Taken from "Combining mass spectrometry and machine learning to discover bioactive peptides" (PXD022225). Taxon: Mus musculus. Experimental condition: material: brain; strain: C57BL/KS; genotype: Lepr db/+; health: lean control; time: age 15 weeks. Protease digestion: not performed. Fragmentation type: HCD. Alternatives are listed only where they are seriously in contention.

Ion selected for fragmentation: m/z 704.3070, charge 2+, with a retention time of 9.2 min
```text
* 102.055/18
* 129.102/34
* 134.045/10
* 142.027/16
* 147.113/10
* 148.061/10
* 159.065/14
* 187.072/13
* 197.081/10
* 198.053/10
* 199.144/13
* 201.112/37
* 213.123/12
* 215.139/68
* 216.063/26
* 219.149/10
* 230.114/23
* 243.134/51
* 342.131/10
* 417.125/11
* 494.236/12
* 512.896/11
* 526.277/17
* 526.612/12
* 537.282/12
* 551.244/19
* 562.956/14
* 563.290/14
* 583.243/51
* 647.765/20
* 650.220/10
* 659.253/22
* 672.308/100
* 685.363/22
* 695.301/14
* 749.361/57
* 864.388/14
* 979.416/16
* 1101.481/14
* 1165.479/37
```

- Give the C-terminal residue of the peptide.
  That is lysine (K).

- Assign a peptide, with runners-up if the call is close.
  #1 LEGEDDPDRSM[+15.9949]K [0.99]

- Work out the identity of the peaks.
  102.06 -> Imm-E; 129.10 -> y1-H2O; 147.11 -> y1; 187.07 -> int EG; 215.14 -> a2; 243.13 -> b2; 417.13 -> int GEDD; 537.28 -> y4; 551.24 -> y10-CH4SO 2+; 583.24 -> y10 2+; 647.77 -> y11 2+; 659.25 -> b6; 672.31 -> p-CH4SO 2+; 685.36 -> y6-CH4SO; 695.30 -> p-H2O 2+; 749.36 -> y6; 864.39 -> y7; 979.42 -> y8; 1101.48 -> y10-CH4SO; 1165.48 -> y10

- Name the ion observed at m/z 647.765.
  m/z 647.765 represents y11 2+, namely the last 11 residues (EGEDDPDRSMK), charge 2+.